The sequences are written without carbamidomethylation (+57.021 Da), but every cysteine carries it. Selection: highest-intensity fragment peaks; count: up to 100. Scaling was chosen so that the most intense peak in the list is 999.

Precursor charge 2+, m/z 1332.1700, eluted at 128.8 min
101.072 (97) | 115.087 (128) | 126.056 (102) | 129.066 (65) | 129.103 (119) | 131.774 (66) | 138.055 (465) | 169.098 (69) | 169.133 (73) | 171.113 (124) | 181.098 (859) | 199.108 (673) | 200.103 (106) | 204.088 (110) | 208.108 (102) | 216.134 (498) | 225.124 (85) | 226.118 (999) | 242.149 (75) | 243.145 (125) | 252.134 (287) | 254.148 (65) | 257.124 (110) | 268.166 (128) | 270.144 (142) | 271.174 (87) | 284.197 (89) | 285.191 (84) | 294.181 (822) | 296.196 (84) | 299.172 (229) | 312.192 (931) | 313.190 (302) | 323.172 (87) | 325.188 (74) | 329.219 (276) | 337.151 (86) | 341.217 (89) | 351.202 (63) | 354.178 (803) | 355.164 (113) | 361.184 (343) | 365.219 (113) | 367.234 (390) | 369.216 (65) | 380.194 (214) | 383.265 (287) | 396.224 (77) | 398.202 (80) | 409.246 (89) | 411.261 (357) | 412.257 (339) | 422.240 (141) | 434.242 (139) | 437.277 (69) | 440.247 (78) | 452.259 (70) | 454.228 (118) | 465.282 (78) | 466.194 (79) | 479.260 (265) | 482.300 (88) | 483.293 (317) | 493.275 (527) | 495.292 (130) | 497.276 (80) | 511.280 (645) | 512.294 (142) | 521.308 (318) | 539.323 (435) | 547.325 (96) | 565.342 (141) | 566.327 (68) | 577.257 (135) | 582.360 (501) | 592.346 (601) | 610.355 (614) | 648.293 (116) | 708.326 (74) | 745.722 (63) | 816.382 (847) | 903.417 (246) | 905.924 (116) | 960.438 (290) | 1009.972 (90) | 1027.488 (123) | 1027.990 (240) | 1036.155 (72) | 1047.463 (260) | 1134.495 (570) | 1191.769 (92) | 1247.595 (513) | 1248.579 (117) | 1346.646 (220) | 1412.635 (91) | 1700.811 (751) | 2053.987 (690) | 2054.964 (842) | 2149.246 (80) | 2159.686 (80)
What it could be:
1. GAAPTLVPQQPEQVLSSGSPAASEARD: 99%
Mods: none; Molecular formula: C112H183N33O42; Theoretical neutral mass: 2662.3198 Da; Error: +2.1 ppm; Organism: Homo sapiens
Peak assignments: 101.072 -> a2; 129.066 -> b2; 200.103 -> b3; 252.134 -> internal APT-H2O; 270.144 -> internal APT; 294.181 -> internal PTL-H2O; 312.192 -> internal PTL; 325.188 -> internal VPQ; 341.217 -> internal QVL; 354.178 -> internal PQQ; 361.184 -> y3; 380.194 -> b5-H2O; 398.202 -> b5; 411.261 -> internal PTLV; 454.228 -> internal PEQV; 483.293 -> a6; 493.275 -> b6-H2O; 511.280 -> b6; 577.257 -> y5; 582.360 -> a7; 592.346 -> b7-H2O; 610.355 -> b7; 648.293 -> y6; 708.326 -> internal PQQPEQ; 816.382 -> y8; 903.417 -> y9; 905.924 -> y18-H2O²⁺; 960.438 -> y10; 1027.488 -> y20²⁺; 1027.990 -> y20²⁺ M+1; 1047.463 -> y11; 1134.495 -> y12; 1247.595 -> y13; 1346.646 -> y14; 1700.811 -> y17; 2053.987 -> y20

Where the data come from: Organism(s): Homo sapiens. Experimental condition: material: peripheral blood mononuclear cells; treatment: inflammatory stimulation plus dexamethasone; extract: nuclear proteins; method: Q Exactive LC-MS/MS. Fragmentation method: HCD.